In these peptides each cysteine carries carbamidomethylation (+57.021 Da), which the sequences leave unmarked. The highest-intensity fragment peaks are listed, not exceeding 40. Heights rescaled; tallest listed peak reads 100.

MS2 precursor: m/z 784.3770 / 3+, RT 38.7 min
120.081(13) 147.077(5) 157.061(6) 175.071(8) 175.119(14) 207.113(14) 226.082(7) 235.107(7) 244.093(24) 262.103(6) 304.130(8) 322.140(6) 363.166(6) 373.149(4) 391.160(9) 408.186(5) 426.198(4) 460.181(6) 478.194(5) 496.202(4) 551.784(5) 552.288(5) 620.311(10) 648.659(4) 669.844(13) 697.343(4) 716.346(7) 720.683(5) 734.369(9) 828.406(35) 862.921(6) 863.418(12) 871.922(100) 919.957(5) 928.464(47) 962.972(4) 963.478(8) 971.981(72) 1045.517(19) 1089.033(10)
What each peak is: 175.119 (y1+), 716.346 (y6+), 551.784 (y9++), 620.311 (y10++), 669.844 (y11++), 734.369 (y12++), 828.406 (y14++), 871.922 (y15++), 928.464 (y16++), 971.981 (y17++), 1045.517 (y18++), 697.343 (y18+++), 1089.033 (y19++), 175.071 (b2+), 262.103 (b3+), 496.202 (b5+), 862.921 (y15-H2O++), 919.957 (y16-NH3++), 962.972 (y17-H2O++), 157.061 (b2-H2O+), 244.093 (b3-H2O+), 391.160 (b4-H2O+), 478.194 (b5-H2O+), 147.077 (a2+), 207.113 (internal SF-CO), 235.107 (internal SF), 304.130 (internal SSF-H2O), 322.140 (internal SSF), 120.081 (F immonium), 552.288 (y9++ iso1), 863.418 (y15-H2O++ iso1), 963.478 (y17-H2O++ iso1)
Proposed sequence: SSSFSLSSTEVHMVRPGYSHR
Match confidence: very high, 99%
Next best: none in contention
Modified residues: none
Precursor mass error: -1.4 ppm
From protein: Protein associated with UVRAG as autophagy enhancer (RUBCNL, Q9H714)
Position in protein: 124-144
Species: Homo sapiens
Neutral mass: 2350.109 Da

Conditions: Organism(s): Homo sapiens. Digestion: trypsin. These are HCD spectra.